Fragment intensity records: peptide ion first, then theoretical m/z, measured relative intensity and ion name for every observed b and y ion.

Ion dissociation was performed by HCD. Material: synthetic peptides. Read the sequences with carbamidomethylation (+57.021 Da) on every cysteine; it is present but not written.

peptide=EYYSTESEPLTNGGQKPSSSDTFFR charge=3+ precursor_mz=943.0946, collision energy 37
```text
175.12	0.15 y1
293.11	0.41 b2
322.19	0.05 y2
456.18	0.05 b3
469.26	0.05 y3
543.21	0.01 b4
570.30	0.45 y4
586.29	0.07 y10^2
644.26	0.01 b5
650.32	0.03 y11^2
685.33	0.04 y5
707.34	0.03 y13^2
764.36	0.05 y14^2
772.36	0.07 y6
814.89	0.09 y15^2
859.39	0.07 y7
871.43	0.03 y16^2
919.96	0.23 y17^2
946.43	0.09 y8
984.48	0.02 y18^2
1027.99	0.02 y19^2
1043.48	1.00 y9
1092.51	0.01 y20^2
1143.04	0.01 y21^2
1171.57	0.15 y10
1186.55	0.01 y22^2
1253.55	0.01 b23^2
1299.63	0.03 y11
1356.65	0.05 y12
1413.68	0.11 y13
1527.72	0.07 y14
1628.77	0.06 y15
1741.85	0.02 y16
1838.90	0.03 y17
```

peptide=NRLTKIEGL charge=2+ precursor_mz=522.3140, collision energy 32
```text
132.10	0.44 y1
189.12	0.50 y2
271.15	0.14 b2
307.19	0.04 b5^2
318.17	0.14 y3
363.73	0.27 b6^2
384.24	0.09 b3
428.26	0.73 b7^2
431.25	0.05 y4
456.77	0.26 b8^2
465.29	0.02 y8^2
485.28	0.43 b4
559.34	0.06 y5
613.38	1.00 b5
660.39	0.04 y6
726.46	0.59 b6
773.48	0.04 y7
855.50	0.18 b7
```

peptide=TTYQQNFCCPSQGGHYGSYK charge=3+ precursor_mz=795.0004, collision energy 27
```text
147.11	0.09 y1
203.10	0.45 b2
309.15	0.04 y5^2
310.18	0.09 y2
366.17	0.06 b3
377.68	0.03 y6^2
397.21	0.07 y3
406.19	0.03 y7^2
434.70	0.10 y8^2
454.23	0.27 y4
494.22	0.16 b4
498.73	0.04 y9^2
542.25	0.08 y10^2
590.77	0.62 y11^2
617.29	0.27 y5
622.28	0.11 b5
670.79	0.44 y12^2
736.33	0.09 b6
750.80	0.50 y13^2
754.35	0.12 y6
811.37	0.10 y7
824.34	0.37 y14^2
868.39	0.63 y8
881.36	0.54 y15^2
883.39	0.09 b7
945.39	0.49 y16^2
996.45	0.18 y9
1009.42	0.25 y17^2
1043.43	0.04 b8
1083.49	0.22 y10
1090.95	0.33 y18^2
1141.47	0.03 y19^2
1180.54	1.00 y11
1203.46	0.03 b9
1340.57	0.22 y12
1500.60	0.12 y13
1647.67	0.05 y14
1761.71	0.04 y15
```